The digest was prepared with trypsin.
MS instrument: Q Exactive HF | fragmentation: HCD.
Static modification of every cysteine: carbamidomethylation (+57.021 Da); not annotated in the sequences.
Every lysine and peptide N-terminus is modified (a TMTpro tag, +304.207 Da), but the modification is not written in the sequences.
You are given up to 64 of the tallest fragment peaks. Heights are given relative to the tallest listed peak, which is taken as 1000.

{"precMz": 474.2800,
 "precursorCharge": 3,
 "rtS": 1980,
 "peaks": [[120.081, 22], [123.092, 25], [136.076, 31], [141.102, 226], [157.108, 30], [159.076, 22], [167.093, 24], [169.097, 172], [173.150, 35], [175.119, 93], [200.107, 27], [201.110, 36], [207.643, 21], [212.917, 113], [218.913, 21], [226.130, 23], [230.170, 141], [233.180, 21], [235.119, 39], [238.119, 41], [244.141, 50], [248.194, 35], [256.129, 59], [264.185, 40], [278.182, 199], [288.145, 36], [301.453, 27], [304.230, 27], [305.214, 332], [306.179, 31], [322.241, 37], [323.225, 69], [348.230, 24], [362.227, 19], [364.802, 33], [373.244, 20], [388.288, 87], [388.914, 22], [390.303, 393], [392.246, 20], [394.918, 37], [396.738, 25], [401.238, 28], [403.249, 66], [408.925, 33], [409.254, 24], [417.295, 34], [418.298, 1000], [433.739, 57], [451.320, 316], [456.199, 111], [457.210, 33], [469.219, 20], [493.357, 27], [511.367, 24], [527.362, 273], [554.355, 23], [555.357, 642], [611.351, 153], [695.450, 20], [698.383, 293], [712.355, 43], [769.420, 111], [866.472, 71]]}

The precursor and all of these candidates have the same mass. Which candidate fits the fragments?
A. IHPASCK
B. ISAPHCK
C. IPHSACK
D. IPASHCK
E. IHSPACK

It is A, IHPASCK.

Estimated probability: 99%
Ion assignments: {"int. PA-CO": 141.10, "int. AS": 159.08, "int. PA": 169.10, "int. HP": 235.12, "int. PAS-H2O": 238.12, "int. PAS": 256.13, "b2++": 278.18, "tag ion": 305.21, "y2++": 306.18, "b4++": 362.23, "a1+": 390.30, "b5-H2O++": 396.74, "b1+": 418.30, "y5++": 433.74, "y1+": 451.32, "a2+": 527.36, "b2+": 555.36, "y2+": 611.35, "y3+": 698.38, "y4+": 769.42, "y5+": 866.47}